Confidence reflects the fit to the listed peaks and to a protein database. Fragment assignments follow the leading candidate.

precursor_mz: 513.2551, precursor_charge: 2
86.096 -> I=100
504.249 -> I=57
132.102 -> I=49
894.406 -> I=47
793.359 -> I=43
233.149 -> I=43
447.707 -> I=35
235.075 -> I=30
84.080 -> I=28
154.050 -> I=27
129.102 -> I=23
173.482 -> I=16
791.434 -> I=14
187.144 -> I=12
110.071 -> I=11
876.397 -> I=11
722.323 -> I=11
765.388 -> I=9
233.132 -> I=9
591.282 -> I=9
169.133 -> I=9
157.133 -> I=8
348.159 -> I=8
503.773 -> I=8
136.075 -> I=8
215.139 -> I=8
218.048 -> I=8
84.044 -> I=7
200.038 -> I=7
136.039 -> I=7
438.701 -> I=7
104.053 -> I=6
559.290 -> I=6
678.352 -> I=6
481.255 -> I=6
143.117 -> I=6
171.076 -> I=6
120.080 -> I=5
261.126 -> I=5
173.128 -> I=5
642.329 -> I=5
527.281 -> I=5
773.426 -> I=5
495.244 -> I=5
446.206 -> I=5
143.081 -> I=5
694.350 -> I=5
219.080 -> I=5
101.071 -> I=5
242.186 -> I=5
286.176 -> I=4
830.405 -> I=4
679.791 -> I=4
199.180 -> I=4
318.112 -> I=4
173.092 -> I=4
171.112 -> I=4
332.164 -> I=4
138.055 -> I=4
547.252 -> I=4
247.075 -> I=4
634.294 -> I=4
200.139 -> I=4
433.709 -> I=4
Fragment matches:
| m/z | ion |
|---|---|
| 132.102 | y1 |
| 233.149 | y2 |
| 678.352 | y6 |
| 791.434 | y7 |
| 235.075 | b2 |
| 348.159 | b3 |
| 591.282 | b5 |
| 722.323 | b6 |
| 793.359 | b7 |
| 894.406 | b8 |
| 447.707 | b8++ |
| 215.139 | y2-H2O |
| 286.176 | y3-H2O |
| 773.426 | y7-H2O |
| 171.076 | b2-CH4SO |
| 527.281 | b5-CH4SO |
| 830.405 | b8-CH4SO |
| 876.397 | b8-H2O |
| 438.701 | b8-H2O++ |
| 481.255 | precursor-CH4SO++ |
| 504.249 | precursor-H2O++ |
| 173.092 | int. AT |
| 219.080 | int. DM-CO |
| 233.132 | int. M(+15.99)L-CO |
| 242.186 | int. LK |
| 247.075 | int. DM |
| 261.126 | int. M(+15.99)L |
| 318.112 | int. DMA |
| 446.206 | int. KDMA |
| 84.080 | immonium K-NH3 |
| 86.096 | immonium L/I |
| 104.053 | immonium M |
Suggested sequence: SM(+15.99)LKDMATI (high, 99%)
Mods: oxidation on M2; Molecular formula: C42H76N10O15S2; Calculated monoisotopic mass: 1024.4933 Da; Mass error: +2.3 ppm; Share of listed intensity explained: 71%; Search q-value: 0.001; Organism: Homo sapiens; Order not fixed by the main ion series: S1-M2, K4-D5

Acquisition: The sample was prepared from Homo sapiens. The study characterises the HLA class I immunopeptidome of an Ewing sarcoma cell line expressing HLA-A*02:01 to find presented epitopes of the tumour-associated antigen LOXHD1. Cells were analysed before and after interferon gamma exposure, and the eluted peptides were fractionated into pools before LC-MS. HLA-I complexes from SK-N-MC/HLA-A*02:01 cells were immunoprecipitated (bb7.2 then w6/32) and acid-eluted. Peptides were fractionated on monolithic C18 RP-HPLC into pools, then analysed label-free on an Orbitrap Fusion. Experimental condition: run type: fraction series; strain: SK-N-MC expressing HLA-A*02:01; material: cells; health: Ewing sarcoma; treatment: interferon gamma; dose: 100 IU/mL; time: 24 h; extract: HLA class I peptides (bb7.2 immunoprecipitation); fraction: 2. The peptides were not produced by a protease digestion step. Instrument: Orbitrap Fusion, HCD.